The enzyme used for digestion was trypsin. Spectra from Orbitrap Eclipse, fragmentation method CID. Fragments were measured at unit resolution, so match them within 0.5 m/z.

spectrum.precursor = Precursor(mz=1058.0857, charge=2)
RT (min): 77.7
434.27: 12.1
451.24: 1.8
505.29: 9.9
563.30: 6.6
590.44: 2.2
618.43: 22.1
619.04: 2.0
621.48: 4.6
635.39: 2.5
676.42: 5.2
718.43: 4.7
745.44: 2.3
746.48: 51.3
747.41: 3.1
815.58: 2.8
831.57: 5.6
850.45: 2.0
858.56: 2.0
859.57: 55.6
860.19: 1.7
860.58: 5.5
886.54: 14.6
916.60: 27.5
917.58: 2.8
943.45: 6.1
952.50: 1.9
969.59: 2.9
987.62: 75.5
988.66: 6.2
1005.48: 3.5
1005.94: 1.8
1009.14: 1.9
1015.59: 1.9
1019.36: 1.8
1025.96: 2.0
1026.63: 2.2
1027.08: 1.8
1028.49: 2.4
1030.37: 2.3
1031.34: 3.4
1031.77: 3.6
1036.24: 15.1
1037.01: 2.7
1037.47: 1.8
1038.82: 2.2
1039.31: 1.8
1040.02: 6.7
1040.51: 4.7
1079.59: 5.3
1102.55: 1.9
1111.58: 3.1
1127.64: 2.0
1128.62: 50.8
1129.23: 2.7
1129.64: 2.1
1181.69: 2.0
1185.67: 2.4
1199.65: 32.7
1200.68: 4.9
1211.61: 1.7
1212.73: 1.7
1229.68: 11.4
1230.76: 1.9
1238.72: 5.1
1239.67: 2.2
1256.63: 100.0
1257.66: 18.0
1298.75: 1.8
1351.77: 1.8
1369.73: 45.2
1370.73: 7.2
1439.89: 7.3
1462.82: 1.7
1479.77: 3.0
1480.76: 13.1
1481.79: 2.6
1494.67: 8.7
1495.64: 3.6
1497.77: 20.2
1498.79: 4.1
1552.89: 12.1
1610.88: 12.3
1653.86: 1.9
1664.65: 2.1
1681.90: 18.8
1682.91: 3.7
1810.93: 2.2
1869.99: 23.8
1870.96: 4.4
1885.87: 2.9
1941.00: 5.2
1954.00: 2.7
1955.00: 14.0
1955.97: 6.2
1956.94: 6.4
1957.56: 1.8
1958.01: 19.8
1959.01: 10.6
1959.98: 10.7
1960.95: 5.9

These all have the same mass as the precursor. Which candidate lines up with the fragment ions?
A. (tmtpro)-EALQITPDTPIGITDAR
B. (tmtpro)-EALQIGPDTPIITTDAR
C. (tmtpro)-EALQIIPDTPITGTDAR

(tmtpro)-EALQIGPDTPIITTDAR (B). Compare the matched b and y ions: 16 for A, 24 for B and 14 for C.

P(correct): 0.99
Assignments: y12 1256.63, y9 987.62, b5 859.57, b4 746.48, b8 1128.62, y13 1369.73, y11 1199.65, b6 916.60, b15 1869.99, b3 618.43, y14 1497.77, y16 1681.90, y12 isotope 1257.66, y8 886.54, y14-NH3 1480.76, y15 1610.88, b1 434.27, b12 1552.89, b9 1229.68, b2 505.29, b11 1439.89, y13 isotope 1370.73, y5 563.30, y9 isotope 988.66, a5 831.57, b16 1941.00, y6 676.42, y12-H2O 1238.72, y11 isotope 1200.68, a4 718.43, b15 isotope 1870.96, y14 isotope 1498.79, y16 isotope 1682.91, b8-NH3 1111.58, b4 isotope 747.41, y14-H2O 1479.77, y9-H2O 969.59, b6 isotope 917.58, y14-NH3 isotope 1481.79, a3 590.44, b9 isotope 1230.76, y13-H2O 1351.77